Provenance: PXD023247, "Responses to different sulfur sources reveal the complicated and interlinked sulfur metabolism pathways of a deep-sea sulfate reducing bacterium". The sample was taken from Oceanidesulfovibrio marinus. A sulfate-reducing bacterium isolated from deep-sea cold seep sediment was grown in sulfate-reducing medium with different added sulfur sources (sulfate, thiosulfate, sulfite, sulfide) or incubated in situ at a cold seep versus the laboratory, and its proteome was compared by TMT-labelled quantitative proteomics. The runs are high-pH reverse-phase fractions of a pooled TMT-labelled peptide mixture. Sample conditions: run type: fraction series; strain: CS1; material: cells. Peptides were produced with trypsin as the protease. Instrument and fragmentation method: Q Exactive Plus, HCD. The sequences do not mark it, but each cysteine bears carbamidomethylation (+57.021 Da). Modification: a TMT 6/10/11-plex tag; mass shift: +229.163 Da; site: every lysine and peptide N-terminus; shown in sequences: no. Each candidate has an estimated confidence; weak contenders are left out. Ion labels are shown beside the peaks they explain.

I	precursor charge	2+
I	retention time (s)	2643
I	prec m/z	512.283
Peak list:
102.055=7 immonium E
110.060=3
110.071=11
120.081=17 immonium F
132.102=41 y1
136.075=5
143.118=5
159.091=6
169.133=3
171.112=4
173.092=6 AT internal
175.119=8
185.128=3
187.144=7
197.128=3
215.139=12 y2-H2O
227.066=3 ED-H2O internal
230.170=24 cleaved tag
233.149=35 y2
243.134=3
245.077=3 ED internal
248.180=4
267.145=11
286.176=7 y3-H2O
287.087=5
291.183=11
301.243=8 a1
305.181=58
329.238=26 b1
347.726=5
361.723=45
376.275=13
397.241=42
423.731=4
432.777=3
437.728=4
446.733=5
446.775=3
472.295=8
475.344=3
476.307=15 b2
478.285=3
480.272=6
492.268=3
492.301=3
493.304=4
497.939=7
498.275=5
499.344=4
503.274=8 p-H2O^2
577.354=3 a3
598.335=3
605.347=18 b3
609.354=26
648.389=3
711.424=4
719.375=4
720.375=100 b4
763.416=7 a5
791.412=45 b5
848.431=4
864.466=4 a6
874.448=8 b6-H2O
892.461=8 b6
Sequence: VFEDATL
Certainty: very high
Next best: nothing close
Mods: only the fixed ones
Molecular formula: C44[13C]4H75N8[15N]O15
Calculated monoisotopic mass: 1022.5487 Da
Explained intensity: 53%
Cleavages seen: 6 of 6
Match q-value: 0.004
From protein: DUF91 domain-containing protein (DQK91_15090, A0A6P1ZDR4)
Species: Oceanidesulfovibrio marinus